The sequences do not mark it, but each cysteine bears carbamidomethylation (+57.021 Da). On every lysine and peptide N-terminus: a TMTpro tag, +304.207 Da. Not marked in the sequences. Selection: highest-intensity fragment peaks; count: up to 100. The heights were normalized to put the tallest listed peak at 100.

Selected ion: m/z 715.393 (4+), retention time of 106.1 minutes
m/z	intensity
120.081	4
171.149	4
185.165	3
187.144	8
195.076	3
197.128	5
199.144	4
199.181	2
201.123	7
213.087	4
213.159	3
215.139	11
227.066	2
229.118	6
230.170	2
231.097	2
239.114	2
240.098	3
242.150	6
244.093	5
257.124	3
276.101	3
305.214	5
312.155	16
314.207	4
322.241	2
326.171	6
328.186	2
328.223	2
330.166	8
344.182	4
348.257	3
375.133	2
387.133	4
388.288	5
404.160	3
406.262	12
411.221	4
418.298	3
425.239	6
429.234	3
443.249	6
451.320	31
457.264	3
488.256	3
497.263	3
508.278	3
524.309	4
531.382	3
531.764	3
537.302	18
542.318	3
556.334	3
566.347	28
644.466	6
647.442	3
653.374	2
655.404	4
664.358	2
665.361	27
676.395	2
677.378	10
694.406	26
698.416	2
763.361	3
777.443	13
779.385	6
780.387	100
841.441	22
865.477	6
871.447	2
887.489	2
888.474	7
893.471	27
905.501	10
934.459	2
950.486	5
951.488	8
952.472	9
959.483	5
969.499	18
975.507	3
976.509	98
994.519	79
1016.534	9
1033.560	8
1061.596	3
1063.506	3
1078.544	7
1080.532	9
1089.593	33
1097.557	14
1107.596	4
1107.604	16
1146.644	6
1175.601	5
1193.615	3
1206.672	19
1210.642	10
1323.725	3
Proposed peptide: TMQDITLVVETLLQQM(+15.99)QDK, very strong, 99%
Modified residues: oxidation on M16
Calculated monoisotopic mass: 2857.5426 Da
Cleavages seen: 16 of 18
Protein: Heat shock factor-binding protein 1 (Hsbp1, Q8K3X8)
Location: 8-26
Protein's organism: Rattus norvegicus
Observed mass: 2857.543 Da
Ion assignments: {"451.320": "y(1)", "566.347": "y(2)", "694.406": "y(3)", "841.441": "y(4)", "969.499": "y(5)", "1097.557": "y(6)", "1210.642": "y(7)", "1323.725": "y(8)", "406.262": "b(1)", "537.302": "b(2)", "665.361": "b(3)", "780.387": "b(4)", "893.471": "b(5)", "994.519": "b(6)", "1107.604": "b(7)", "1206.672": "b(8)", "676.395": "y(3)-H2O", "677.378": "y(3)-NH3", "777.443": "y(4)-CH4SO", "905.501": "y(5)-CH4SO", "951.488": "y(5)-H2O", "952.472": "y(5)-NH3", "1033.560": "y(6)-CH4SO", "1080.532": "y(6)-NH3", "1146.644": "y(7)-CH4SO", "1193.615": "y(7)-NH3", "763.361": "b(4)-NH3", "976.509": "b(6)-H2O", "1089.593": "b(7)-H2O", "865.477": "a(5)", "171.149": "internal-VV-CO", "185.165": "internal-LV-CO", "187.144": "internal-IT-CO", "197.128": "internal-IT-H2O", "199.144": "internal-VV", "201.123": "internal-DI-CO", "213.087": "internal-ET-H2O", "213.159": "internal-LV", "215.139": "internal-IT", "229.118": "internal-DI", "231.097": "internal-ET", "242.150": "internal-LQ", "244.093": "internal-QD", "257.124": "internal-QQ", "276.101": "internal-QM(+15.99)", "312.155": "internal-DIT-H2O", "314.207": "internal-TLV", "326.171": "internal-ETL-H2O", "328.186": "internal-VVE", "328.223": "internal-ITL", "330.166": "internal-DIT", "344.182": "internal-ETL", "375.133": "internal-MQD", "404.160": "internal-QQM(+15.99)", "429.234": "internal-VVET", "443.249": "internal-DITL", "457.264": "internal-ETLL", "305.214": "cleaved tag"}

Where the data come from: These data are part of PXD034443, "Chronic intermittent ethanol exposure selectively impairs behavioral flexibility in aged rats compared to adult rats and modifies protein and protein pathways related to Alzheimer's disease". Source organism: Rattus norvegicus. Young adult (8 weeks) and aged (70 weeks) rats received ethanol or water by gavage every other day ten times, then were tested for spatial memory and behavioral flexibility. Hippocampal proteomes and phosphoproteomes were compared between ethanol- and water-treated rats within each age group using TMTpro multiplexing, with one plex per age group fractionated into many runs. The sample: material: hippocampus; time: aged (70 weeks old at start); tmt mix: ethanol gavage and water gavage rats; fraction: 21. Digested with trypsin. Tandem mass spectra were obtained on Q Exactive HF.